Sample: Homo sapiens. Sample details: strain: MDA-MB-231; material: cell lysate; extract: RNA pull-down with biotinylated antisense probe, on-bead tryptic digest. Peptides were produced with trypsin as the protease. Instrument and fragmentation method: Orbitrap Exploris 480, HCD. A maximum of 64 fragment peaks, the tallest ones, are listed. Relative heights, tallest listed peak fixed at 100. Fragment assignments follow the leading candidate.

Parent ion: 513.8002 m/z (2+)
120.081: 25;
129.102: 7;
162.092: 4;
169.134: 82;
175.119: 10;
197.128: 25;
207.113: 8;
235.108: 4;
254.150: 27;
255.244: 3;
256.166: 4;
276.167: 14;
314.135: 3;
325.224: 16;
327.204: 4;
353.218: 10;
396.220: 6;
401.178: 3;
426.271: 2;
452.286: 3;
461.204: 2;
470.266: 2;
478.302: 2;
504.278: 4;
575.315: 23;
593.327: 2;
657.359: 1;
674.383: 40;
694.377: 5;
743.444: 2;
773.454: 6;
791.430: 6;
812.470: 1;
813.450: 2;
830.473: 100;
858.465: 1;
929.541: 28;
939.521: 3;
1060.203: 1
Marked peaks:
830.473	y8
169.134	a2
674.383	y6
929.541	y9
254.150	b3
197.128	b2
575.315	y5
325.224	a4
276.167	y2
353.218	b4
175.119	y1
773.454	y7
504.278	y4
327.204	int GVVA
256.166	int VGV
452.286	b5
813.450	y8-17
812.470	y8-18
657.359	y6-17
Proposed sequence: PVGVVAVETR
Confidence: very strong
Other contenders: none close
Chemical formula: C45H79N13O14
Share of listed intensity explained: 81%
Protein's organism: Homo sapiens
Precursor neutral mass: 1025.586 Da
Cleavage: one end was not made by the enzyme
Residues the ladder does not order: V7-E8